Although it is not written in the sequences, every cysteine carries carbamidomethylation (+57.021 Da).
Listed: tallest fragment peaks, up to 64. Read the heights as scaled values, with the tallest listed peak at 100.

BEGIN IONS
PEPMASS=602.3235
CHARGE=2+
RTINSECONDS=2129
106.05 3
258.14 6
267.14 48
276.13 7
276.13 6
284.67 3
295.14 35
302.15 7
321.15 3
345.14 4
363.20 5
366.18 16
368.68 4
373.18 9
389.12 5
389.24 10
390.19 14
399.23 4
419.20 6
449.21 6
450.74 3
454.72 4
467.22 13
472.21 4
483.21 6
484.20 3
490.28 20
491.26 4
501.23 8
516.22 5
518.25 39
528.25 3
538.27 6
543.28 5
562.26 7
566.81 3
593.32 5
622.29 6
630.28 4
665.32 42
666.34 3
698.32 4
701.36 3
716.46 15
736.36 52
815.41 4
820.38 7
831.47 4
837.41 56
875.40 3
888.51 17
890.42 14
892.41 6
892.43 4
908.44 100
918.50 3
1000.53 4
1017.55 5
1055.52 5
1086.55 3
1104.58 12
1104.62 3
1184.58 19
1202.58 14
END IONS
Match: VSEGDIITIEK
Confidence: near certain, 99%
Mods: none
Molecular formula: C52H90N12O20
Share of listed intensity explained: 15%
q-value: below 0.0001
Measured neutral mass: 1202.632 Da
Peak labels: y3 (389.24), y4 (490.28), y6 (716.46), y7 (831.47), y8 (888.51), y9 (1017.55), y10 (1104.58), b4 (373.18), b8 (815.41), y2-H2O (258.14), y9-NH3 (1000.53), y10-H2O (1086.55), prec-H2O^2 (593.32)
Apparently also in the isolation window: FFATAFQNEK, charge 2, m/z 601.79; its peaks: b3 (366.18), b5 (538.27), y5 (665.32), y6 (736.36), y7 (837.41), y8 (908.44), y9 (1055.52)

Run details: Digestion protease: trypsin.